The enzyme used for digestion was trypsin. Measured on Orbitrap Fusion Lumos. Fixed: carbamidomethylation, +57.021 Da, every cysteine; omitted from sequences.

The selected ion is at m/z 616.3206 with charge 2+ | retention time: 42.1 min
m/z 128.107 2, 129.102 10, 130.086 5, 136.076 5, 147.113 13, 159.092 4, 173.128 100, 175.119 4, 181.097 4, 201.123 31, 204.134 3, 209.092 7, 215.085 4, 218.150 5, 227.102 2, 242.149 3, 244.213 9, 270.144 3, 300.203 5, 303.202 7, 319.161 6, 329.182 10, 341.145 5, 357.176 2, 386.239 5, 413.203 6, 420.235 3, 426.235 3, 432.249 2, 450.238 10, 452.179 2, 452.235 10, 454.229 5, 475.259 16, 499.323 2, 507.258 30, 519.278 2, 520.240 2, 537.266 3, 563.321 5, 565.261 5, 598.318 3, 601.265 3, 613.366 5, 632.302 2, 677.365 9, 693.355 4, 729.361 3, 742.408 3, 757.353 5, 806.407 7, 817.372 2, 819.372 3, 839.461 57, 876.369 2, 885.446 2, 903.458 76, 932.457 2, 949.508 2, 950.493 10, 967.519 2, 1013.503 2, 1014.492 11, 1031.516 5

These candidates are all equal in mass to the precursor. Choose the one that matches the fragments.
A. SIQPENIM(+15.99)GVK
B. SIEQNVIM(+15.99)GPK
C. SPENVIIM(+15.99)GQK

A. Matched b and y ions per candidate: 12 for A, 3 for B and 1 for C.

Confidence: secure, 99%
Annotation: y(1) = 147.113, y(3) = 303.202, y(4) = 450.238, y(5) = 563.321, y(6) = 677.365, y(7) = 806.407, y(8) = 903.458, y(8)^2+ = 452.235, y(9) = 1031.516, b(2) = 201.123, b(3) = 329.182, b(4) = 426.235, y(1)-H2O = 129.102, y(1)-NH3 = 130.086, y(4)-CH4SO = 386.239, y(5)-CH4SO = 499.323, y(6)-CH4SO = 613.366, y(7)-CH4SO = 742.408, y(8)-CH4SO = 839.461, y(8)-H2O = 885.446, y(8)-CH4SO^2+ = 420.235, y(9)-CH4SO = 967.519, y(9)-H2O = 1013.503, y(9)-NH3 = 1014.492, y(9)-H2O^2+ = 507.258, b(5)-H2O = 537.266, a(2) = 173.128, PE-H2O internal = 209.092, PE internal = 227.102, IQ internal = 242.149, PEN internal = 341.145, ENI internal = 357.176, PENI internal = 454.229, PENIM(+15.99) internal = 601.265